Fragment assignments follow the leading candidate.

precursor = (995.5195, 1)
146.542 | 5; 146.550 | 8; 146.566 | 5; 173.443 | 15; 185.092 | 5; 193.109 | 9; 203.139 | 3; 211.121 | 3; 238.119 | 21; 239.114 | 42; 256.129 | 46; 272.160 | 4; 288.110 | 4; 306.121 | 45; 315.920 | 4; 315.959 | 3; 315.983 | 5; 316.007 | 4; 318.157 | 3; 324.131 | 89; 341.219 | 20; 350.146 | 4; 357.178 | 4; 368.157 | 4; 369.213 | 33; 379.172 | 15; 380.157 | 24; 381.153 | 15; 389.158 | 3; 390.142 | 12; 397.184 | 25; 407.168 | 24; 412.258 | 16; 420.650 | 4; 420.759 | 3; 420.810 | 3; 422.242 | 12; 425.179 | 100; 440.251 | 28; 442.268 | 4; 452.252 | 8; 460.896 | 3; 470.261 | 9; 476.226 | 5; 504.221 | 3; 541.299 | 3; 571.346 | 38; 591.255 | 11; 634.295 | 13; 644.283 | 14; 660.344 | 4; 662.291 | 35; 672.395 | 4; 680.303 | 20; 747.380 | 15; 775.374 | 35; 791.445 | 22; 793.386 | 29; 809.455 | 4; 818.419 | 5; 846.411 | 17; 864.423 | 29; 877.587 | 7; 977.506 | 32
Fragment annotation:
ion	m/z
y2 +AI	203.139
y6	571.346
y7 +T	672.395
y8 +H	809.455
b3 +GEH	324.131
b4 +T	425.179
b7 +PSA	680.303
b8 +L	793.386
b9 +A	864.423
y8-H2O	791.445
b5-H2O	504.221
b6-H2O	591.255
b7-H2O	662.291
b8-H2O	775.374
b9-H2O	846.411
a4	397.184
parent-H2O	977.506
int. PS	185.092
int. HT-CO	211.121
int. PSA-H2O	238.119
int. HT	239.114
int. PSA	256.129
int. SAL	272.160
int. EHT-H2O	350.146
int. TPSA	357.178
int. EHT	368.157
int. PSAL	369.213
int. PSALA	440.251
Putative IDs:
1. GEHTPSALAI [99%]
Error: +3.9 ppm
Matched intensity: 66%
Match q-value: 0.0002
From protein: Fructose-bisphosphate aldolase A (ALDOA, P04075)
Protein positions: 155-164

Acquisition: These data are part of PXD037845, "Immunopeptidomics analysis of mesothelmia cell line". Taxon: Homo sapiens. Peptides analyzed as is, no protease digest. The experiment used Orbitrap Fusion as its mass spectrometer.